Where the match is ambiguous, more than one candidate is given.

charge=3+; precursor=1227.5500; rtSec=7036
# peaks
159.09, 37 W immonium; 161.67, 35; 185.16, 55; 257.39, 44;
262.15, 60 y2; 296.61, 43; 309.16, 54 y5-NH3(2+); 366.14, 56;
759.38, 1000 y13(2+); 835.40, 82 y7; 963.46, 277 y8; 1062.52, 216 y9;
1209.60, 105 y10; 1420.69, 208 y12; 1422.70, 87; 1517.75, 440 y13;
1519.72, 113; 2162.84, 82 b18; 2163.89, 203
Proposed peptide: GGYYYYHNLETQEGGWDEPPNFVQNSMQLSR with an M+1 precursor [possible, 60%]; or other [possible, 40%]
Measured neutral mass: 3679.628 Da (M+1 peak)

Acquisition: The sample derives from Homo sapiens. Sample details: material: monocyte culture supernatant (secretome); method: SDS-PAGE in-gel digest, nanoLC-MS/MS Q Exactive HCD, label-free. The protein sample was treated with trypsin for digestion. Fragment ions were generated by HCD.